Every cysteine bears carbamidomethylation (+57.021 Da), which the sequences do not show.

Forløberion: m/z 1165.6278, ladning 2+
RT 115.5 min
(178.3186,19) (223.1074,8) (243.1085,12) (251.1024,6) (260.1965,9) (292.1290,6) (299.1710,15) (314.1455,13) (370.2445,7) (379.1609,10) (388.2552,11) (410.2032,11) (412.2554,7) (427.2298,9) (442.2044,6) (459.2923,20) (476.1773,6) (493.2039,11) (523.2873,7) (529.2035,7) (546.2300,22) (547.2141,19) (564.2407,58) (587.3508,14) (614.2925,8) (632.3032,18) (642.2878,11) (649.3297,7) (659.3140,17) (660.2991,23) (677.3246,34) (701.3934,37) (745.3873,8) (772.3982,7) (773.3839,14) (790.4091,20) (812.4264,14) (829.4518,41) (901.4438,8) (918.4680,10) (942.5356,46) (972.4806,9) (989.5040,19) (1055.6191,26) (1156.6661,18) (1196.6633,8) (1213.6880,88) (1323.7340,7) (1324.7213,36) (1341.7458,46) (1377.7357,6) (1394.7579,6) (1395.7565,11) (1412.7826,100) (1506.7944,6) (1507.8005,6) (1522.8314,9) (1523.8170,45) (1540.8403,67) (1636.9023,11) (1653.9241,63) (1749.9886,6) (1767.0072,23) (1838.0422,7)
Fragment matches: 260.1965 (y2) | 388.2552 (y3) | 459.2923 (y4) | 587.3508 (y5) | 701.3934 (y6) | 829.4518 (y7) | 942.5356 (y8) | 1055.6191 (y9) | 1156.6661 (y10) | 1213.6880 (y11) | 1341.7458 (y12) | 1412.7826 (y13) | 1540.8403 (y14) | 1653.9241 (y15) | 1767.0072 (y16) | 1838.0422 (y17) | 251.1024 (b2) | 379.1609 (b3) | 493.2039 (b4) | 564.2407 (b5) | 677.3246 (b6) | 790.4091 (b7) | 918.4680 (b8) | 989.5040 (b9) | 370.2445 (y3-H2O) | 812.4264 (y7-NH3) | 1196.6633 (y11-NH3) | 1323.7340 (y12-H2O) | 1324.7213 (y12-NH3) | 1395.7565 (y13-NH3) | 1522.8314 (y14-H2O) | 1523.8170 (y14-NH3) | 1636.9023 (y15-NH3) | 1749.9886 (y16-NH3) | 476.1773 (b4-NH3) | 546.2300 (b5-H2O) | 547.2141 (b5-NH3) | 659.3140 (b6-H2O) | 660.2991 (b6-NH3) | 772.3982 (b7-H2O) | 773.3839 (b7-NH3) | 901.4438 (b8-NH3) | 972.4806 (b9-NH3) | 223.1074 (a2) | 649.3297 (a6) | 243.1085 (internal QN) | 292.1290 (internal YQ) | 299.1710 (internal NAL) | 314.1455 (internal QNA) | 412.2554 (internal NALL) | 427.2298 (internal QNAL) | 442.2044 (internal QNQA)
Call: SYQNALLQAQGTLLQNQAQLK [99%]
Modified residues: none
Precursor mass error: +0.9 ppm
Intensity explained: 91%
Cleavages seen: 18 of 20
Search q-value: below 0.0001
Neutral mass: 2329.241 Da
Residues the ladder does not order: S1-Y2, L20-K21

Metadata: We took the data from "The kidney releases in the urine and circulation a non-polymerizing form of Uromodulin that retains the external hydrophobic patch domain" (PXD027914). Experimental condition: organism: Homo sapiens; method: Orbitrap Fusion Lumos, trypsin digest, EThcD. Digested with trypsin. Fragmented by HCD.